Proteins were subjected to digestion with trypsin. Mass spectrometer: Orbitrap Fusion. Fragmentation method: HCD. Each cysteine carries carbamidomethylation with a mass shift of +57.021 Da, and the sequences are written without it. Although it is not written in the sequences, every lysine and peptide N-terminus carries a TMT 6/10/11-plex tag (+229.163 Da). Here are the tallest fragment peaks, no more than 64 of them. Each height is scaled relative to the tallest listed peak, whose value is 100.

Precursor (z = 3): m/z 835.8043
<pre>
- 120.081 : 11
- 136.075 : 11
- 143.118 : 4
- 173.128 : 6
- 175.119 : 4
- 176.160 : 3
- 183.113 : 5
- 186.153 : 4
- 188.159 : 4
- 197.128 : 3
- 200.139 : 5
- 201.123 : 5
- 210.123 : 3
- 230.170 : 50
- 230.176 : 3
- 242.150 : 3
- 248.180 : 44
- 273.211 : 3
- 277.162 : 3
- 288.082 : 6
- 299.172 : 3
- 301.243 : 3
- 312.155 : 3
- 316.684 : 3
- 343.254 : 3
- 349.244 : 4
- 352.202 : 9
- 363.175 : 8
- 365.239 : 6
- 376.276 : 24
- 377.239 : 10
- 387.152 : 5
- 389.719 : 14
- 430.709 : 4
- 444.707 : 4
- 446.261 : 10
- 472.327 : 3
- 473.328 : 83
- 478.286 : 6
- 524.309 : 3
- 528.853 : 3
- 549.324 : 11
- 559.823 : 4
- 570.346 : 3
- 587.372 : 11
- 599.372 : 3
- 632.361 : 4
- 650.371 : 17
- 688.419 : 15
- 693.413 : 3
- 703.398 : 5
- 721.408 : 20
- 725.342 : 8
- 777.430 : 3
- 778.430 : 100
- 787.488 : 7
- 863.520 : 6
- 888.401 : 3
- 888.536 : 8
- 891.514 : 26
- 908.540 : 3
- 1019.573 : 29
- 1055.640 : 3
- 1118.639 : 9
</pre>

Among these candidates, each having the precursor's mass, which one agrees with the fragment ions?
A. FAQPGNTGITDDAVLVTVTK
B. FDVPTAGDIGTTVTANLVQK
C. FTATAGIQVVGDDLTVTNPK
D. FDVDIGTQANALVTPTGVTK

C (FTATAGIQVVGDDLTVTNPK).

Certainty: 99%
Explained peaks: F immonium 120.081 | int(TV-CO) 173.128 | int(TV-H2O) 183.113 | int(TV) 201.123 | tag ion 230.170 | int(IQ) 242.150 | int(GDD) 288.082 | int(GIQ) 299.172 | a1 349.244 | y1 376.276 | b1 377.239 | int(VGDD) 387.152 | y2 473.328 | b2 478.286 | b3 549.324 | y3-NH3 570.346 | y3 587.372 | b4-H2O 632.361 | b4 650.371 | y4 688.419 | a5 693.413 | b5-H2O 703.398 | b5 721.408 | b6 778.430 | y5 787.488 | a7 863.520 | y6 888.536 | b7 891.514 | b8 1019.573 | b9 1118.639